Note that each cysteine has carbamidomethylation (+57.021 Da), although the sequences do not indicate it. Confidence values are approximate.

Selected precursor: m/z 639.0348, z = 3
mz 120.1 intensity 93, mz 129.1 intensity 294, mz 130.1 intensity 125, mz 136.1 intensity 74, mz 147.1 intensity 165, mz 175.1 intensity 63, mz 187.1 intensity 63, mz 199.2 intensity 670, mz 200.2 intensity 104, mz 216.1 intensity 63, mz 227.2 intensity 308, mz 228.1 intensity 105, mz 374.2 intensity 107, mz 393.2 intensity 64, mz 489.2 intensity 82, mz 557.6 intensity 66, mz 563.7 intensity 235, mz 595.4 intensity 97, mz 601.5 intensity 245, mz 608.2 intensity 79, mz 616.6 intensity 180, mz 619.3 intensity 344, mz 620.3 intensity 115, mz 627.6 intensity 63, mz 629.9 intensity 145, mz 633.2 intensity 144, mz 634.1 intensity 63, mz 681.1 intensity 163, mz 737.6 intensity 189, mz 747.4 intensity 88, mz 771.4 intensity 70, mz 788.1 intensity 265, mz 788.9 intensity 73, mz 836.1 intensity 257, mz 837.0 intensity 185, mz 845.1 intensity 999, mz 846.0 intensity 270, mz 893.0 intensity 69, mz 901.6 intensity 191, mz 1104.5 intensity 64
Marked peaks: y1 +K at 147.1, y3 +FV at 393.2, y5 +PE at 619.3, y6 +K at 747.4, y6²⁺ at 374.2, y10²⁺ at 616.6, y11²⁺ +E at 681.1, y12²⁺ +L at 737.6, y13²⁺ +T at 788.1, y14²⁺ +N at 845.1, y14³⁺ at 563.7, y15²⁺ +L at 901.6, b2 +LL at 227.2, y1-H2O at 129.1, a2 at 199.2, y15³⁺ or y5-H2O at 601.5, precursor-H2O³⁺ at 633.2, immonium F at 120.1, y5 isotope at 620.3
Peptide call: LLNTLEKDQLKPEFVK (confident)
Elemental formula: C88H147N21O26 | Calculated mass: 1914.0826 Da | Precursor mass error: -0.0 ppm | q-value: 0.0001 | Source protein: Glutathione S-transferase D5 (GstD5, Q9VG95) | Protein's organism: Drosophila melanogaster | Order not shown by the fragments: K7-L10, P12-E13, F14-V15

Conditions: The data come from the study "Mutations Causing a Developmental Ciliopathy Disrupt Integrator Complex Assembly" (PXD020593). Organisms in this study: Drosophila melanogaster and Homo sapiens. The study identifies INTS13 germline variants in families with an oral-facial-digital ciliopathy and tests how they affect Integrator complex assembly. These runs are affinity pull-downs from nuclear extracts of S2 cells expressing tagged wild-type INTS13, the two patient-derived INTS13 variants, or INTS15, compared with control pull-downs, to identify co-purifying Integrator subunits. The protease here was trypsin. Mass spectrometer used: Orbitrap Fusion. Expect fragment mass errors of up to 0.5 m/z.